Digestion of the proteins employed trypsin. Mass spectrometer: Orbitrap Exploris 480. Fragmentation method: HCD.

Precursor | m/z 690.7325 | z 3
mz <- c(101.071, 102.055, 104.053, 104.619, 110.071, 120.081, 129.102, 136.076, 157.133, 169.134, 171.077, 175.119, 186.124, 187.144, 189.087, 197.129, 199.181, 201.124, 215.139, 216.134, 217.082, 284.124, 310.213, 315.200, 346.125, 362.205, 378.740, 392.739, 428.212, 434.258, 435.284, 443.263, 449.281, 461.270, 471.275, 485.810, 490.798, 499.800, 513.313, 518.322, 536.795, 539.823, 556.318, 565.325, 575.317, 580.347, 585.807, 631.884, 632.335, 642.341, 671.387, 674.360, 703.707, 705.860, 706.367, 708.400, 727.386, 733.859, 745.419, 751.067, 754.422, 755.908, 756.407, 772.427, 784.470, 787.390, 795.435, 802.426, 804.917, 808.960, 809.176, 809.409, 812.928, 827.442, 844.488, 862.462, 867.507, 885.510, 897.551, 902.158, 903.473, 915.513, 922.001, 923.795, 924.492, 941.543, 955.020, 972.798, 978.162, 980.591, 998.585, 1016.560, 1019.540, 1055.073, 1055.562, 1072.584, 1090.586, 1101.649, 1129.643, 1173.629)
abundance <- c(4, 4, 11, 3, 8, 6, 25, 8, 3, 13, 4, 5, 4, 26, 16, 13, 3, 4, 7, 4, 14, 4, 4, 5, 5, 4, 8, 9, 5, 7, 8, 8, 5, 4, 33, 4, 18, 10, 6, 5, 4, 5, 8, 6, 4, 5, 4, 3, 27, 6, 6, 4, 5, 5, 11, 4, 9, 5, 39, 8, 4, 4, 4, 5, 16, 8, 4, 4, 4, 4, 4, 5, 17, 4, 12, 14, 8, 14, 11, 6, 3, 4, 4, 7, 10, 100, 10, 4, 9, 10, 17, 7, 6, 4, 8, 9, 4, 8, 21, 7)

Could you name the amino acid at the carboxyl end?
K = lysine.

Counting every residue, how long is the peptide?
Number of residues: 19.

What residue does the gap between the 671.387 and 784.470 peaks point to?
Gap: 113.083 | Match: leucine or isoleucine (L/I) | Residue mass: 113.084

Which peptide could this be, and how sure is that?
RKIDSALLTMPVIGNVQSK, 99%

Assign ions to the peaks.
101.071 = imm(Q), 104.053 = imm(M), 129.102 = y1-H2O, 169.134 = int(PV-CO), 187.144 = int(LT-CO), 197.129 = int(PV), 215.139 = int(LT), 216.134 = y2-H2O, 310.213 = int(PVI), 362.205 = y3, 392.739 = b7^2, 443.263 = y4-H2O, 449.281 = b8^2, 461.270 = y4, 471.275 = y9^2, 490.798 = b9-H2O^2, 499.800 = b9^2, 513.313 = b4, 536.795 = y10^2, 556.318 = b10-H2O^2, 565.325 = b10^2, 575.317 = y5, 580.347 = int(PVIGNV), 632.335 = y6, 671.387 = b6, 745.419 = y7, 784.470 = b7, 844.488 = y8, 897.551 = b8, 941.543 = y9, 980.591 = b9-H2O, 1055.562 = y10-NH3, 1072.584 = y10, 1101.649 = a10, 1129.643 = b10, 1173.629 = y11

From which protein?
Type II secretion system protein (Amuc_1584, B2ULL7), residues 267 to 285.